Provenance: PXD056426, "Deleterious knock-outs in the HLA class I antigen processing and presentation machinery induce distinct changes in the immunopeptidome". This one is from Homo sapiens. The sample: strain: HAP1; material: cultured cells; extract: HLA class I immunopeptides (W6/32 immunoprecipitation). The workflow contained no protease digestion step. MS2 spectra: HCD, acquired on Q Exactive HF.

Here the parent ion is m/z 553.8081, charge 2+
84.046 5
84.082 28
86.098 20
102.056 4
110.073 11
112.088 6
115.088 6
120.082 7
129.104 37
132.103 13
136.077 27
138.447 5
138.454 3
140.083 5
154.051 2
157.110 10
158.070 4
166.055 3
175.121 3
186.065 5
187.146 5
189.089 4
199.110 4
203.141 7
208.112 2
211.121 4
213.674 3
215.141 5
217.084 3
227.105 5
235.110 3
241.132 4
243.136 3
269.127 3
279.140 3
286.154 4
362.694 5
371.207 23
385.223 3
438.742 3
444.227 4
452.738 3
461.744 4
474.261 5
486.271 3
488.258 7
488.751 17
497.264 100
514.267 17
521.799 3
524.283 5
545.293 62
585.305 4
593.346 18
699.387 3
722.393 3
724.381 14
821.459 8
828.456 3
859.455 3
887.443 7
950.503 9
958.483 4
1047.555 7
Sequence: REVEARYAL
ID confidence: almost certain
Chemical formula: C48H79N15O15
Intensity explained: 47%
Cleavages seen: 8 of 8
Species: Homo sapiens
Observed mass: 1105.602 Da
Residues the ladder does not order: none
Identified fragments:
- y1, 132.103
- y2, 203.141
- y5, 593.346
- y6, 722.393
- y7, 821.459
- y8, 950.503
- b2, 286.154
- b3, 385.223
- b4, 514.267
- b5, 585.305
- b6^2, 371.207
- b7^2, 452.738
- b8^2, 488.258
- b2-NH3, 269.127
- b6-NH3, 724.381
- b6-NH3^2, 362.694
- b7-NH3, 887.443
- b7-NH3^2, 444.227
- b8-NH3, 958.483
- a4, 486.271
- precursor-NH3^2, 545.293
- YA internal, 235.110
- E-H2O immonium, 84.046
- L/I immonium, 86.098
- E immonium, 102.056
- R-NH3 immonium, 112.088
- Y immonium, 136.077